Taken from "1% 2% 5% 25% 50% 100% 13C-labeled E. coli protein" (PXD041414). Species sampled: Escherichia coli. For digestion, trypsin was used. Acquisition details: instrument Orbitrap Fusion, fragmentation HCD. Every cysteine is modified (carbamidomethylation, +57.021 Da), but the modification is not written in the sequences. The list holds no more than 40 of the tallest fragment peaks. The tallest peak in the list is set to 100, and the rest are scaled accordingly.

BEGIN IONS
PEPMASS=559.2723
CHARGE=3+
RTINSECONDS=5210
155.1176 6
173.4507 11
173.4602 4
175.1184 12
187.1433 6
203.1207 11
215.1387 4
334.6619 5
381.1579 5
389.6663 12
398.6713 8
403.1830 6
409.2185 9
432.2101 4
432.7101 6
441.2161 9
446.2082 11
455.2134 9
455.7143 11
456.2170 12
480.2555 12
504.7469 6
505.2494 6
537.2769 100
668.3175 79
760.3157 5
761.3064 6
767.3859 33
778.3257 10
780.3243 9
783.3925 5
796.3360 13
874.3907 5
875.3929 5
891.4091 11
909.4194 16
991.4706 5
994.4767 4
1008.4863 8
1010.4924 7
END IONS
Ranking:
- QHHYETIVMGASFR (99%)
PTMs: none; Mass error: +0.8 ppm; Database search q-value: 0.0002; Protein: Transaldolase A (talA, P0A869); Taxon: Escherichia coli
Annotation: y1 at 175.12, internal-TI-CO at 187.14, internal-TI at 215.14, y6++ at 334.66, b6-H2O++ at 389.67, b6++ at 398.67, b3 at 403.18, y3 at 409.22, b7-H2O++ at 446.21, b7++ at 455.21, y4 at 480.26, b8++ at 504.75, b8++ isotope at 505.25, y5 at 537.28, y6 at 668.32, y7 at 767.39, b6-H2O at 778.33, b6 at 796.34, b7-H2O at 891.41, b7 at 909.42, b8 at 1008.49